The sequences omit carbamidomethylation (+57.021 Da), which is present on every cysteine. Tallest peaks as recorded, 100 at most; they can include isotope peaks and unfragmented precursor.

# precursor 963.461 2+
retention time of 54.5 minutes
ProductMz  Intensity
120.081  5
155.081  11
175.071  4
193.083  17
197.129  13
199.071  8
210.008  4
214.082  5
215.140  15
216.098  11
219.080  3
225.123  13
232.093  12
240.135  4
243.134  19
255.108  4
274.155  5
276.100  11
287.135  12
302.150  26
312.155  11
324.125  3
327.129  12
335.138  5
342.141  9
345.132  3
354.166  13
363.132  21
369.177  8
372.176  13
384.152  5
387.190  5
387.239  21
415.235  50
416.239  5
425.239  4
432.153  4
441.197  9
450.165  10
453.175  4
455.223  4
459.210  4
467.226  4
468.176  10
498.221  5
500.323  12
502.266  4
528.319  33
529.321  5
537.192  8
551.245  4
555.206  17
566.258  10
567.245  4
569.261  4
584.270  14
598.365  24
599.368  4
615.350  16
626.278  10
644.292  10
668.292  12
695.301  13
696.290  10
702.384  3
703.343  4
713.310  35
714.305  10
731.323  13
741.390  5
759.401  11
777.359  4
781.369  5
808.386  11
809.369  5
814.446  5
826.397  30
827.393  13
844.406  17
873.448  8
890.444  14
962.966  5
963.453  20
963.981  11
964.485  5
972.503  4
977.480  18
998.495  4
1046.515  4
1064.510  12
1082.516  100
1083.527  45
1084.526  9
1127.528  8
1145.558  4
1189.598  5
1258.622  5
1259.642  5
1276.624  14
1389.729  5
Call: EIESQGSIPGFLISSGMSS
ID confidence: secure, 99%
Next best: none close
Calculated monoisotopic mass: 1924.9088 Da; Matched intensity: 62%; Cleavages seen: 13 of 18; Species: Homo sapiens; Neutral mass: 1924.907 Da; Order not fixed by the main ion series: E1-I2, Q5-G6, P9-G10, S15-G16
Fragment ions:
- 193.083: y_2
- 324.125: y_3
- 468.176: y_5
- 555.206: y_6
- 668.292: y_7
- 781.369: y_8
- 1082.516: y_11
- 243.134: b_2
- 372.176: b_3
- 459.210: b_4
- 644.292: b_6
- 731.323: b_7
- 844.406: b_8
- 998.495: b_10
- 1145.558: b_11
- 1258.622: b_12
- 175.071: y_2-H2O
- 363.132: y_4-H2O
- 450.165: y_5-H2O
- 537.192: y_6-H2O
- 1064.510: y_11-H2O
- 225.123: b_2-H2O
- 354.166: b_3-H2O
- 441.197: b_4-H2O
- 569.261: b_5-H2O
- 626.278: b_6-H2O
- 713.310: b_7-H2O
- 714.305: b_7-NH3
- 826.397: b_8-H2O
- 1127.528: b_11-H2O
- 215.140: a_2
- 155.081: internal PG
- 214.082: internal SSG-H2O
- 216.098: internal SQ
- 219.080: internal MS
- 232.093: internal SSG
- 276.100: internal SGM
- 302.150: internal PGF
- 415.235: internal IPGF
- 528.319: internal PGFLI
- 615.350: internal PGFLIS
- 120.081: imm. F
- 416.239: internal IPGF M+1
- 529.321: internal PGFLI M+1
- 1083.527: y_11 M+1
- 1084.526: y_11 M+2

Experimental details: The sample under study is from Homo sapiens. The fragmentation method was HCD.